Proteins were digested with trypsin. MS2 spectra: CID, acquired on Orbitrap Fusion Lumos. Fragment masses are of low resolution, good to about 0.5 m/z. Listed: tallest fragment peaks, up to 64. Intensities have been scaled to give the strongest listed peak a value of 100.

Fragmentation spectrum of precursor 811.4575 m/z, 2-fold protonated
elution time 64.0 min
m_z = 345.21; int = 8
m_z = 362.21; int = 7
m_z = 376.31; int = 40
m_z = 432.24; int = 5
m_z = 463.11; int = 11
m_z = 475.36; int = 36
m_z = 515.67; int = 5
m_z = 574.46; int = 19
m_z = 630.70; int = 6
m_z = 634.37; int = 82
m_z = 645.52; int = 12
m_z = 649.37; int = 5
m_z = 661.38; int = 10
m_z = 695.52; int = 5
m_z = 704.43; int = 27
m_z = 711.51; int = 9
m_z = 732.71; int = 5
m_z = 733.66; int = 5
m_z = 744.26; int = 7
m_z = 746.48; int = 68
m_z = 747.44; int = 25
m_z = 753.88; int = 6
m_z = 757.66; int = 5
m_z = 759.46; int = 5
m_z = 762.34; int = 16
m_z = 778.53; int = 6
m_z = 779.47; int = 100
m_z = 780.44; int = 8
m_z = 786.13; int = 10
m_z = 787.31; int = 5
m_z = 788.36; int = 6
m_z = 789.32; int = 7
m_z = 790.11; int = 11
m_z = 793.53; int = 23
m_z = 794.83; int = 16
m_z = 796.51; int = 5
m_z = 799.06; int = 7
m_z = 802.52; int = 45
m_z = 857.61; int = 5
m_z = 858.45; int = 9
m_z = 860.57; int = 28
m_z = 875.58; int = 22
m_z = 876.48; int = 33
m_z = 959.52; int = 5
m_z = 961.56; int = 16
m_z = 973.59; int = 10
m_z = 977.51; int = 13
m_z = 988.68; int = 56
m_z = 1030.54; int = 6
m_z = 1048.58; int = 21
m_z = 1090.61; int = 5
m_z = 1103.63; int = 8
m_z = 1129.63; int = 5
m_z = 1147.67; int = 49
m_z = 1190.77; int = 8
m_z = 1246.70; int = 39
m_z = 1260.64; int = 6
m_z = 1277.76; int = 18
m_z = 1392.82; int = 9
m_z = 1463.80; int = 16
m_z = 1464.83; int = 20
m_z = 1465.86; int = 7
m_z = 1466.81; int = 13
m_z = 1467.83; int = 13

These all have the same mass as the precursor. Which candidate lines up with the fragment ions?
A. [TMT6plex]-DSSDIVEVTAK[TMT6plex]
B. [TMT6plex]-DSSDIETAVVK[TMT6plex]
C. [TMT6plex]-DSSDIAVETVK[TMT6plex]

B, i.e. [TMT6plex]-DSSDIETAVVK[TMT6plex]. The counts of b and y ions that match are 11 for A, 18 for B and 13 for C.

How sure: near certain, 99%
Fragment ions: 345.21 is b1 | 376.31 is y1 | 432.24 is b2 | 475.36 is y2 | 574.46 is y3 | 634.37 is b4 | 645.52 is y4 | 746.48 is y5 | 747.44 is b5 | 802.52 is prec-H2O++ | 857.61 is y6-H2O | 858.45 is b6-H2O | 875.58 is y6 | 876.48 is b6 | 959.52 is b7-H2O | 977.51 is b7 | 988.68 is y7 | 1030.54 is b8-H2O | 1048.58 is b8 | 1103.63 is y8 | 1129.63 is b9-H2O | 1147.67 is b9 | 1190.77 is y9 | 1246.70 is b10 | 1260.64 is y10-NH3 | 1277.76 is y10